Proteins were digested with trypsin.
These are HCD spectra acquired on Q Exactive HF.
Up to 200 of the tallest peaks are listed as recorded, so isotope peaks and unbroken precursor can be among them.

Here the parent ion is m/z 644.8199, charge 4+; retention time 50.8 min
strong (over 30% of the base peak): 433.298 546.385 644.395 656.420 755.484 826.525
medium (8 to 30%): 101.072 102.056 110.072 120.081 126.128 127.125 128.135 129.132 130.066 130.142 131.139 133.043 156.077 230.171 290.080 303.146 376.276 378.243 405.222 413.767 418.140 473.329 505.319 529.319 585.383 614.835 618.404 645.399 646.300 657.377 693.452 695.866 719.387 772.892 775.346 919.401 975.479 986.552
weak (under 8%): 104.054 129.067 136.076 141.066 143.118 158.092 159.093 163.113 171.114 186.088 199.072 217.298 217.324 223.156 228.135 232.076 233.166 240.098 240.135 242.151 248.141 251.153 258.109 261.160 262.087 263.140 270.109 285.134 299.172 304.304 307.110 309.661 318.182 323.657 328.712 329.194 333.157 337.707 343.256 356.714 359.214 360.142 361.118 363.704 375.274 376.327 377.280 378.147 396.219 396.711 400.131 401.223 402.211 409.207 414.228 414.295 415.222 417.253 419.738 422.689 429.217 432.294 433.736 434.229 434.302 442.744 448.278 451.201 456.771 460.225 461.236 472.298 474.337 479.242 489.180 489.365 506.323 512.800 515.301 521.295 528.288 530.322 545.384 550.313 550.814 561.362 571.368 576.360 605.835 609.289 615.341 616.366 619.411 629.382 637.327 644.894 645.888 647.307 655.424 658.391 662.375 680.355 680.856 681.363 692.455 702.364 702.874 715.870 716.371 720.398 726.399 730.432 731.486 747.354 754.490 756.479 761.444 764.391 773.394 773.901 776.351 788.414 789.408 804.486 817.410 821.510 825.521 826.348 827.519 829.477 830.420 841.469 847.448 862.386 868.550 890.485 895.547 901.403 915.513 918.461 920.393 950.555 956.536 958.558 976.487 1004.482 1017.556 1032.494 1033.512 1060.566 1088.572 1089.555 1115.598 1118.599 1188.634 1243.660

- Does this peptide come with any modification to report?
  Yes, this peptide has a TMT 6/10/11-plex tag on the N-terminus, carbamidomethylation on C12 and a TMT 6/10/11-plex tag on K18.

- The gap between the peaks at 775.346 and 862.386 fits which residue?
  With a residue mass of 87.032, serine (S) matches the gap of 87.040.

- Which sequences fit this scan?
  (+229.16)-DDWESGLNAMEC(+57.02)ALHLEK(+229.16) [high]

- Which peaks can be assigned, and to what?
  y1 at 376.276, y2 at 505.319, b6 at 919.401, y3 at 618.404, Imm-C(cam) at 133.043, Imm-E at 102.056, reporter at 130.142, reporter at 129.132, reporter at 126.128, Imm-H at 110.072, reporter at 127.125, cleaved tag at 230.171, reporter at 128.135, reporter at 131.139, y11++ at 772.892, y8++ at 614.835, b4 at 775.346, y9++ at 680.355, y11++ iso1 at 773.394, b2 at 460.225, y10++ at 715.870, y7++ at 550.313, y8++ iso1 at 615.341, y9++ iso1 at 680.856, y10++ iso1 at 716.371, b7 at 1032.494, b6-H2O at 901.403, b5 at 862.386, Imm-M at 104.054, y5 at 868.550, y11-NH3++ at 764.391, b4 iso1 at 776.351, y2 iso1 at 506.323, Imm-W at 159.093, y7++ iso1 at 550.814, a4 at 747.354, y8-H2O++ at 605.835, y3 iso1 at 619.411, y9++ iso2 at 681.363, y11++ iso2 at 773.901, y1 iso1 at 377.280

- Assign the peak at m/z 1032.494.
  The peak at m/z 1032.494 comes from b7, that is, the first 7 residues (DDWESGL), charge 1+.